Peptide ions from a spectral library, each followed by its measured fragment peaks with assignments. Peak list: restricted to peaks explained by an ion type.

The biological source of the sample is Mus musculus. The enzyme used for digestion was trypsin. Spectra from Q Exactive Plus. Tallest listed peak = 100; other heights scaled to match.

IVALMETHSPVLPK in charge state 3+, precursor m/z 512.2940
110.071 6 Imm-H
129.102 22 y1-H2O
130.086 6 y1-NH3
147.112 17 y1
157.133 19 int AL-CO
171.112 7 int VA
185.128 15 int AL
185.164 98 a2
213.159 31 b2
217.136 2 int LM-CO
225.098 3 int HS
226.154 22 y2-H2O
244.165 100 y2
245.131 2 int LM
261.090 7 int ME
284.196 13 b3
316.166 2 int ALM
326.145 2 int THS
357.248 10 y3
362.135 2 int MET
389.235 2 y7(2+)
397.244 2 int SPVL
430.755 2 y8-H2O(2+)
439.757 5 y8(2+)
495.273 5 y9-H2O(2+)
504.275 4 y9(2+)
553.370 16 y5
560.791 5 y10-H2O(2+)
569.798 13 y10(2+)
617.335 3 y11-H2O(2+)
626.337 4 y11(2+)
626.838 5 y11(2+) isotope
640.400 15 y6
661.859 16 y12(2+)
711.398 4 y13(2+)
759.441 2 y7-H2O
777.456 10 y7
878.509 12 y8
1007.553 11 y9
1061.535 3 b10-H2O
1079.557 13 b10
1138.581 9 y10
1178.603 2 b11
Estimated confidence: 99%

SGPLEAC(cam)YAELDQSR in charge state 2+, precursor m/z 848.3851
155.081 6 int GP
175.119 8 y1
183.149 25 int PL-CO
211.144 12 int PL
224.102 6 b3-H2O
242.113 40 b3
243.135 2 int LE
262.151 5 y2
268.165 4 int GPL
327.202 20 a4
337.186 6 b4-H2O
340.186 20 int PLE
355.198 9 b4
373.182 3 y3-NH3
390.209 30 y3
395.135 1 int AC(cam)Y
397.206 2 int GPLE
411.224 11 int PLEA
456.244 7 a5
466.230 13 b5-H2O
484.240 8 b5
505.235 13 y4
537.265 8 b6-H2O
555.272 1 b6
618.320 16 y5
747.362 19 y6
776.356 8 y13(2+)
818.398 38 y7
981.462 42 y8
1123.481 2 y9-H2O
1124.462 6 y9-NH3
1141.492 67 y9
1195.501 2 y10-NH3
1212.528 100 y10
1324.547 4 y11-NH3
1341.570 56 y11
1454.658 10 y12
Estimated confidence: 99%

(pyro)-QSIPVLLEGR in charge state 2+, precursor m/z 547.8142
84.045 6 a1
86.097 100 Imm-L/I
101.071 3 Imm-Q
102.055 2 Imm-E
112.087 2 Imm-R-NH3
158.093 3 y1-NH3
169.133 38 int PV-CO
175.119 10 y1
183.149 8 int IP-CO
197.128 21 int PV
211.143 7 int IP
232.139 12 y2
310.211 3 int IPV
361.181 13 y3
392.241 16 y7(2+)
409.209 3 b4
474.269 16 y4
480.282 3 a5
508.275 6 b5
587.349 42 y5
686.416 11 y6
783.472 20 y7
Estimated confidence: 99%

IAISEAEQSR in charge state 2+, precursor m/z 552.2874
84.045 10 Imm-E-H2O
86.097 100 Imm-L/I
101.071 8 Imm-Q
102.055 10 Imm-E
157.133 12 a2
175.119 19 y1
185.127 12 b2
719.335 7 y6
806.364 15 y7
919.437 7 y8
990.477 5 y9
Estimated confidence: 99%

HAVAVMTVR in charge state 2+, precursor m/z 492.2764
72.081 4 Imm-V
110.071 100 Imm-H
143.117 2 int AV-CO
158.092 1 y1-NH3
171.112 3 int AV
175.119 15 y1
181.108 41 a2
209.103 79 b2
242.149 1 int AVA
257.159 2 y2-NH3
270.181 1 int VAV
274.186 1 y2
290.160 19 b3-H2O
308.170 9 b3
358.208 4 y3-NH3
375.233 2 y3
379.208 5 b4
478.276 1 b5
483.272 6 precursor-H2O(2+)
489.246 1 y4-NH3
506.272 4 y4
605.344 9 y5
676.379 32 y6
775.447 66 y7
846.483 43 y8
Estimated confidence: 99%